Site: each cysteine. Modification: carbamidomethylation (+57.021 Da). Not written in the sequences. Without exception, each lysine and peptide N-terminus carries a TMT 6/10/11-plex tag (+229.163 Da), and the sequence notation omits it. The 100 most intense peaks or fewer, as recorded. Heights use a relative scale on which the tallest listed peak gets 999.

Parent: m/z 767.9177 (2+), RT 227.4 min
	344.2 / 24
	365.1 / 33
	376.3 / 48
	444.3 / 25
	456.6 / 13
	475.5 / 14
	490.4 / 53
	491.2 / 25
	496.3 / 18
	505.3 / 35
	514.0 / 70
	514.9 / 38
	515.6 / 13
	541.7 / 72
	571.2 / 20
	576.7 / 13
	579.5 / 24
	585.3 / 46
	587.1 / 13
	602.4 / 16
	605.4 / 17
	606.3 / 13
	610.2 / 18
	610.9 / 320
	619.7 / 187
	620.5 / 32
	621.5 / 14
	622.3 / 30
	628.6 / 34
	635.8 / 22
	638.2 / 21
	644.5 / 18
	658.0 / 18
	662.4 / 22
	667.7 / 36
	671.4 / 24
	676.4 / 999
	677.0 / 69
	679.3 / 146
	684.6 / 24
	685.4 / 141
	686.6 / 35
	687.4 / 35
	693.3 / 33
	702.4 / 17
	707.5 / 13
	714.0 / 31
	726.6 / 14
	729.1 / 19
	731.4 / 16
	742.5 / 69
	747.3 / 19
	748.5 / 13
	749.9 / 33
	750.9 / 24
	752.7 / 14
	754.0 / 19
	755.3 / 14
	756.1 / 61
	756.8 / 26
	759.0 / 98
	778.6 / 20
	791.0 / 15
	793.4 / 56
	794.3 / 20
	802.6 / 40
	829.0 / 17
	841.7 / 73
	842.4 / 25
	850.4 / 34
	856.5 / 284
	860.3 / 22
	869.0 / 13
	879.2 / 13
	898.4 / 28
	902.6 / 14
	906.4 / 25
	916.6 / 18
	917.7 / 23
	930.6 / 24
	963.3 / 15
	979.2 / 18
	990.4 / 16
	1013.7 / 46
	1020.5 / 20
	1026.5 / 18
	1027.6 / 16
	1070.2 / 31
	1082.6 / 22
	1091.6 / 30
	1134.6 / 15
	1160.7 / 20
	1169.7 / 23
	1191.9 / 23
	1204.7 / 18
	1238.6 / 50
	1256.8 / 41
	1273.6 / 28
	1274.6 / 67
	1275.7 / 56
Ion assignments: 679.3 -> y6 | 793.4 -> y7 | 906.4 -> y8 | 1020.5 -> y9 | 1091.6 -> y10 | 444.3 -> b2 | 742.5 -> b5 | 856.5 -> b6 | 1082.6 -> b8 | 1169.7 -> b9 | 1256.8 -> b10 | 1238.6 -> b10-H2O | 759.0 -> prec-H2O^2 | 794.3 -> y7 13C
ID: TLANLNPESSLF (fairly confident)
Modifications: only the fixed ones | Monoisotopic mass: 1533.8242 Da | Mass error: -2.2 ppm | Protein match: Glucose-6-phosphate isomerase (Gpi, Q6P6V0) | Precursor neutral mass: 1533.821 Da | Stretches of unproven order: T1-L2, P7-E8, L11-F12

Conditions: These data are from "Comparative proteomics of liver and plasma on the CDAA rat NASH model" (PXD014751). The sample is from Rattus norvegicus. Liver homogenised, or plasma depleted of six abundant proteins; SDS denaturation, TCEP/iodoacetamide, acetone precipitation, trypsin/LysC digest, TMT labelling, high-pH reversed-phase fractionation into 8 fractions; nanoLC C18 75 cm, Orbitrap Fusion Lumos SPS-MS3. Recorded for this sample: strain: Han Wistar (RjHan:WI); time: 12 weeks on diet; diet: CDAA and CSAA animals mixed in one TMT plex. Digestion protease: trypsin. Data were collected with CID fragmentation on Orbitrap Fusion Lumos. MS2 resolution: low (0.5 m/z tolerance).